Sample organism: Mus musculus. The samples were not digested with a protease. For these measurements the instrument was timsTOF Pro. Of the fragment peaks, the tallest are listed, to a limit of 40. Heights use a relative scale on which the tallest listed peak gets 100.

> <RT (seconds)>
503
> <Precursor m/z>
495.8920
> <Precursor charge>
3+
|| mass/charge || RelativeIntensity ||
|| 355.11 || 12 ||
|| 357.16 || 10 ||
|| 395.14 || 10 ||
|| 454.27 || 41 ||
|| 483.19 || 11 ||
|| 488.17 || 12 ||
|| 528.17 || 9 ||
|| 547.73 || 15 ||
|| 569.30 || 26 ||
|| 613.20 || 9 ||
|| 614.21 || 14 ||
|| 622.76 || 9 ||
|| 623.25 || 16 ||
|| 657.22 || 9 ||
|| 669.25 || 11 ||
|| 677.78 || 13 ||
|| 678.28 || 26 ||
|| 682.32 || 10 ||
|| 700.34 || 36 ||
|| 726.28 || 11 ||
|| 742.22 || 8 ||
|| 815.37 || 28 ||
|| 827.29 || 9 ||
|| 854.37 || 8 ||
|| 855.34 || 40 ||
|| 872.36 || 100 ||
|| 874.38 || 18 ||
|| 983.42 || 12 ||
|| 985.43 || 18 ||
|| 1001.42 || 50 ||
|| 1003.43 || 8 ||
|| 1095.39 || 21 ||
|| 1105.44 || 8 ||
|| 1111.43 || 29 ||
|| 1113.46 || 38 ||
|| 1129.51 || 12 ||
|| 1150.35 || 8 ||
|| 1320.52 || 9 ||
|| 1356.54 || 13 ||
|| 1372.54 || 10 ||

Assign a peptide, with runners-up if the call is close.
1. LQDQEGDMDHGLK (99%)

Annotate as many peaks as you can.
y4: 454.27
y5: 569.30
y11(2+): 622.76
y12-H2O(2+): 677.78
y12-NH3(2+): 678.28
y6-H2O: 682.32
y6: 700.34
y7: 815.37
y8-H2O: 854.37
y9-H2O: 983.42
y9: 1001.42
y10: 1129.51

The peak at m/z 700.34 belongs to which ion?
m/z 700.34 is due to y6, that is, the last 6 residues (MDHGLK), charge 1+.

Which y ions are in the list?
y4, y5, y6, y7, y9, y10 and y11.

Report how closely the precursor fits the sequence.
We calculate m/z 495.8928, so the error is -1.6 ppm.